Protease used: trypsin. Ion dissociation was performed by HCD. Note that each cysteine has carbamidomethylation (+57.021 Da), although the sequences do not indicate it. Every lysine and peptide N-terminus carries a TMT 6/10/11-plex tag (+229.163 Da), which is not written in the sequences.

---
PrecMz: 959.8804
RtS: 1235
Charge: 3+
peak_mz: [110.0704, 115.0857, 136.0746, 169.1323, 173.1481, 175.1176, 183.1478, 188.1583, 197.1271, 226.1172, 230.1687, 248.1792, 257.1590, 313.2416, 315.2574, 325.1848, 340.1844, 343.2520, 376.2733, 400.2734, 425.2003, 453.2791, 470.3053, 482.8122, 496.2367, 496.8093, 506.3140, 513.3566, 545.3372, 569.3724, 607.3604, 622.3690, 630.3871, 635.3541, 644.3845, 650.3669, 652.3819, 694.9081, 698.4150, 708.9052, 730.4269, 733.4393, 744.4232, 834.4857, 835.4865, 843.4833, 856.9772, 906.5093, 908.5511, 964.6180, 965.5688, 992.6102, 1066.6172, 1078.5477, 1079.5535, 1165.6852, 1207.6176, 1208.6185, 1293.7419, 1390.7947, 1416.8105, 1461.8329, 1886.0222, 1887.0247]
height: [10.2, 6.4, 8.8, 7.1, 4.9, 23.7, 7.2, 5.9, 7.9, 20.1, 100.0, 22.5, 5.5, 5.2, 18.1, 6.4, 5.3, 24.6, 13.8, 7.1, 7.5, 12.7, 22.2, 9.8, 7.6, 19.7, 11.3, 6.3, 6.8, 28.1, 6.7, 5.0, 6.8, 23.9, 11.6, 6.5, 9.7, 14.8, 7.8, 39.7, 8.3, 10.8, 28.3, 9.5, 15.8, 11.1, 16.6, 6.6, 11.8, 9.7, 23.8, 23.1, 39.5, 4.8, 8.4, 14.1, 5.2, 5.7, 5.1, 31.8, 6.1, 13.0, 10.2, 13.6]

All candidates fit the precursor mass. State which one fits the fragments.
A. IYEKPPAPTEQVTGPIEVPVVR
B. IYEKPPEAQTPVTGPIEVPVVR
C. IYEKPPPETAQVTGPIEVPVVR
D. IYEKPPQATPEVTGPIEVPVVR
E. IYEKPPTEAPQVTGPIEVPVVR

It is E, IYEKPPTEAPQVTGPIEVPVVR.

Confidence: almost certain
Fragment assignments:
  175.1176 y1
  470.3053 y4
  569.3724 y5
  698.4150 y6
  908.5511 y8
  965.5688 y9
  1066.6172 y10
  1165.6852 y11
  1293.7419 y12
  1390.7947 y13
  1461.8329 y14
  1886.0222 y18
  343.2520 b1
  506.3140 b2
  635.3541 b3
  992.6102 b4
  496.8093 b4 2+
  545.3372 b5 2+
  644.3845 b7 2+
  1416.8105 b8
  708.9052 b8 2+
  744.4232 b9 2+
  856.9772 b11 2+
  906.5093 b12 2+
  257.1590 y2-NH3
  453.2791 y4-NH3
  315.2574 a1
  607.3604 a3
  964.6180 a4
  169.1323 internal VP-CO
  197.1271 internal VP
  226.1172 internal PQ
  325.1848 internal PQV
  340.1844 internal PIE
  425.2003 internal PPTE
  496.2367 internal PPTEA
  650.3669 internal YEK
  136.0746 imm Y
  230.1687 tag ion
  1887.0247 y18 iso1